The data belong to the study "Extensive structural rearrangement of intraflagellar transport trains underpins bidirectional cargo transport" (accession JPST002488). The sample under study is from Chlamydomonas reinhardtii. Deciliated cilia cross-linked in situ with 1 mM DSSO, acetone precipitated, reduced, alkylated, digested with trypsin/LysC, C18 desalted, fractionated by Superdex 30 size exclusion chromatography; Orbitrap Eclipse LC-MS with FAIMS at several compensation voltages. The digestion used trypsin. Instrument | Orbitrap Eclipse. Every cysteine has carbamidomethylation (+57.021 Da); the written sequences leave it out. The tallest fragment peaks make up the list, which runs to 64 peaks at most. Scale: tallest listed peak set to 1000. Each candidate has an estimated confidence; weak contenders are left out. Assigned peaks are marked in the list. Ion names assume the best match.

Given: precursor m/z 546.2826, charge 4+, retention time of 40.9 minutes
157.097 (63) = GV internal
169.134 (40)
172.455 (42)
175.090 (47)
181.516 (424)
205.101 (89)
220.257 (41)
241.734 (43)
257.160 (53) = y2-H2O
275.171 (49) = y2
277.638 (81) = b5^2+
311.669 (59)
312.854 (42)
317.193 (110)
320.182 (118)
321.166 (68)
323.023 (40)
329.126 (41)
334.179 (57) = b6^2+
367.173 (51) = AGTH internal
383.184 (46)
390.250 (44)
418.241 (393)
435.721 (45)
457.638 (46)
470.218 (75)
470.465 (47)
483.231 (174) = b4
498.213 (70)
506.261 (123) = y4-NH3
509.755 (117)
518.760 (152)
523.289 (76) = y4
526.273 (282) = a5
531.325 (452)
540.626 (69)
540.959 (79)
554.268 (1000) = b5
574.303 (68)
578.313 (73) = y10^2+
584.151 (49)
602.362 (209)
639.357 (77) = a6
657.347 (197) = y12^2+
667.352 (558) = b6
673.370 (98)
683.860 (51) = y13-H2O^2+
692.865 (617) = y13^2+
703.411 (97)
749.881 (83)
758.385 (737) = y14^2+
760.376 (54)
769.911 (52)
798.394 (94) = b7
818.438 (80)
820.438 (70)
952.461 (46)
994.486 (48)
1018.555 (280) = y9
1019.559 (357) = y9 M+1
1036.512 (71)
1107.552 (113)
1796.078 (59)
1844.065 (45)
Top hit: DRPNALMAGTHPGVLETFQK, 0.90
Modified residues: none
Elemental formula: C95H152N28O29S
Calculated mass: 2181.1001 Da
Backbone bonds with an ion: 9 of 19
From protein: AAA+ ATPase domain-containing protein (CHLRE_14g627576v5, A0A2K3CYE9)
Residues: 1209-1228
Protein's organism: Chlamydomonas reinhardtii
Precursor neutral mass: 2181.101 Da
Order not fixed by the main ion series: D1-N4, G9-T10, P12-E16, T17-F18, Q19-K20
Probable co-eluting peptide: TMNKVVFDTALTAAR, charge 3, m/z 546.63; its peaks: y3 317.193, y4 418.241, y5 531.325, b5 574.303, y6 602.362, b6 673.370, y7 703.411, y8 818.438, b7 820.438, b9 1036.512, b10 1107.552